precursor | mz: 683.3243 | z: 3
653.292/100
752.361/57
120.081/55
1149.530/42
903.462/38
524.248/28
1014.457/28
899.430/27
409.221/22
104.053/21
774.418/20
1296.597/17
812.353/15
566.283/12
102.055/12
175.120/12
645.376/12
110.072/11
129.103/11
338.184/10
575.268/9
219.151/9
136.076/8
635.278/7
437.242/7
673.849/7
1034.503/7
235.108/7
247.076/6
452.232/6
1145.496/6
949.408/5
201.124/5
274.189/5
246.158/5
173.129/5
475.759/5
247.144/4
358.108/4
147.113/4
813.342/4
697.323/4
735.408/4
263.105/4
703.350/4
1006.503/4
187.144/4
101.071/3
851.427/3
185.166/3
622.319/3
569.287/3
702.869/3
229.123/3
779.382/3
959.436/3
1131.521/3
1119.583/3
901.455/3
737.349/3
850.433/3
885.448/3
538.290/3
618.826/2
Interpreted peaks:
- y5, 653.29
- y6, 752.36
- Imm-F, 120.08
- b10, 1149.53
- b8, 903.46
- y4, 524.25
- y8, 1014.46
- y7, 899.43
- y3, 409.22
- Imm-M, 104.05
- b7, 774.42
- b11, 1296.60
- internal PPLEE, 566.28
- Imm-E, 102.06
- y1, 175.12
- b6, 645.38
- Imm-H, 110.07
- b3, 338.18
- b10^2+, 575.27
- internal FV-CO, 219.15
- Imm-Y, 136.08
- y5-H2O, 635.28
- internal PPLE, 437.24
- b9, 1034.50
- internal YA, 235.11
- internal MD, 247.08
- b8^2+, 452.23
- y9, 1145.50
- b2, 201.12
- y2, 246.16
- a2, 173.13
- internal FV, 247.14
- internal PPLEEM, 697.32
- internal DF, 263.11
- a9, 1006.50
- b10-H2O, 1131.52
- b8-H2O, 885.45
Top hit: TVHPPLEEMDFVEDYAR (prob. 99%)
Mods: none
Theoretical neutral mass: 2046.9357 Da
Bond coverage: 13 of 16
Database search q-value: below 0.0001
Protein match: Methyl-coenzyme M reductase subunit gamma (mcrG, Q6LWZ6)
Residues: 54-70
Protein's organism: Methanococcus maripaludis
Order not shown by the fragments: T1-V2, P4-L6

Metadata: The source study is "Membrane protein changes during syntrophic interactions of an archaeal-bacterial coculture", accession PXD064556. The study covers Nitratidesulfovibrio vulgaris str. Hildenborough and Methanococcus maripaludis S2. The sample: material: whole cells; medium: CCMA medium, anaerobic, 37 °C; time: stationary phase. For digestion, trypsin was used. Instrument = Orbitrap Exploris 480; fragmentation = HCD.